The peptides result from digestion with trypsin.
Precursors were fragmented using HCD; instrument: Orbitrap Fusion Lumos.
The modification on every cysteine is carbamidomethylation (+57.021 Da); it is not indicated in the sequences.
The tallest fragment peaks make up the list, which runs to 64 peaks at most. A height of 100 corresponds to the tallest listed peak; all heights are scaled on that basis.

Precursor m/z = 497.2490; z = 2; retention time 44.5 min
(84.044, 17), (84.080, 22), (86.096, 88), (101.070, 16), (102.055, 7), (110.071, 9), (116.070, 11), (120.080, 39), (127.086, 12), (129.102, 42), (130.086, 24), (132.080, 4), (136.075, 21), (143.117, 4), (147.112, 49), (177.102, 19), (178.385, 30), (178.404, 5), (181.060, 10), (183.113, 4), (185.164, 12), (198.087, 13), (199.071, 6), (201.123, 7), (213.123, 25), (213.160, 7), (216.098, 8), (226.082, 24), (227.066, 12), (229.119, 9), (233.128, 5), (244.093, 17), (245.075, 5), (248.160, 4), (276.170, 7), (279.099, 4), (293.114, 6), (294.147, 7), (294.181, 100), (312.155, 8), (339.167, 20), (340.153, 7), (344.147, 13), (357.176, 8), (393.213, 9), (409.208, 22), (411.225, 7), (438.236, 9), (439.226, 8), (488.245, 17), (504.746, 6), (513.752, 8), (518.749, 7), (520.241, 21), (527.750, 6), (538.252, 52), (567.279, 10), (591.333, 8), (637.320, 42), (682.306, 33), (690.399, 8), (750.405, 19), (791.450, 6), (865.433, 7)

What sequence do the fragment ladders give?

Neutral precursor mass: 992.483 Da, from m/z 497.2490 at charge 2+.

Here is the y series, read from the C-terminus and starting from water plus a proton (19.018):
y1 147.112: +128.094 = K
y2 294.181: +147.069 = F
y3 409.208: +115.027 = D
y4 538.252: +129.044 = E
y5 637.320: +99.068 = V
y6 750.405: +113.085 = L/I
y7 865.433: +115.028 = D
Last y -> MH+ (whole peptide): 128.06 = Q

b ladder, starting at 1.007 for a proton, read from the N-terminus:
b2 244.093: +243.086 = possibly D + Q, or E + N, or G + W (order not shown)
b3 357.176: +113.083 = L/I

Matched peptide: QDLVEDFK. Calculated mass: 992.481 Da. The mass differences alone cannot distinguish L from I.

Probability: 0.99
Ion assignments:
147.112 y1
294.181 y2
409.208 y3
538.252 y4
637.320 y5
750.405 y6
865.433 y7
244.093 b2
357.176 b3
129.102 y1-H2O
130.086 y1-NH3
276.170 y2-H2O
520.241 y4-H2O
226.082 b2-H2O
227.066 b2-NH3
339.167 b3-H2O
340.153 b3-NH3
438.236 b4-H2O
567.279 b5-H2O
682.306 b6-H2O
101.070 a1
216.098 a2
488.245 prec-H2O++
185.164 int LV-CO
201.123 int DL-CO
213.160 int LV
229.119 int DL
245.075 int ED
344.147 int VED
84.044 imm. E-H2O
84.080 imm. K-NH3
86.096 imm. L/I
102.055 imm. E
120.080 imm. F